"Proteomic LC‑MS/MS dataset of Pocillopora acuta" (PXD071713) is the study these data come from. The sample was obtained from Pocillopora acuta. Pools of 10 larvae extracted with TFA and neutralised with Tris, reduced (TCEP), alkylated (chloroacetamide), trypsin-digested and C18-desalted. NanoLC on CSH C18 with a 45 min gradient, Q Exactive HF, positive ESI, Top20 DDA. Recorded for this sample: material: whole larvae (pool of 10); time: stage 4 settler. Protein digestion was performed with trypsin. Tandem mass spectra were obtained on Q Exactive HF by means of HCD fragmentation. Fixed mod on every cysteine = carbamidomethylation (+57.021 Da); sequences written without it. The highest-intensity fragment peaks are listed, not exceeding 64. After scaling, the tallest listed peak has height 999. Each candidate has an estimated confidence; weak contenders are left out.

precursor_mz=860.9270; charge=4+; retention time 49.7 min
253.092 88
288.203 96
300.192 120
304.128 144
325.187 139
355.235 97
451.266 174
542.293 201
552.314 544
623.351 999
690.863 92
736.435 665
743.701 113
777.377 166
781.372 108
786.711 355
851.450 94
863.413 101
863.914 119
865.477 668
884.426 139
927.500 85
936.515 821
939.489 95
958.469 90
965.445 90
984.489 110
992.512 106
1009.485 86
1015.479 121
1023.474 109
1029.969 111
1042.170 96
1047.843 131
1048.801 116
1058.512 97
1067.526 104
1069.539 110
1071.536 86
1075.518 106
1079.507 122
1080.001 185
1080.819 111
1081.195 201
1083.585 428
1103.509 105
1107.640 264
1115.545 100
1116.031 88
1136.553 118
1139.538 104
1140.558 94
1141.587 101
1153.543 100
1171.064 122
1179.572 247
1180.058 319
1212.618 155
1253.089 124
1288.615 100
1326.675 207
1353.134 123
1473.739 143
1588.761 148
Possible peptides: {"SLVDQNSIDKHAFFLHDFNEFAELATYIR": 0.99}
Mods: none; Explained intensity: 62%; Bonds covered: 15 of 28; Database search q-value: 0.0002; Order taken from the database: S1-V3, D4-K10, H11-L15, I28-R29
Ion assignments: 253.092 (int(HD)), 288.203 (y2), 300.192 (b3), 451.266 (y3), 542.293 (y9^2), 552.314 (y4), 623.351 (y5), 736.435 (y6), 743.701 (b19^3), 786.711 (b20^3), 863.413 (y14^2), 863.914 (y14^2 iso1), 865.477 (y7), 936.515 (y8), 984.489 (b17^2), 1047.843 (y26^3), 1058.512 (y17-NH3^2), 1083.585 (y9), 1171.064 (y19^2), 1179.572 (b20^2), 1212.618 (y10), 1253.089 (b21^2), 1288.615 (b22^2), 1326.675 (y11), 1353.134 (b23^2), 1473.739 (y12), 1588.761 (y13)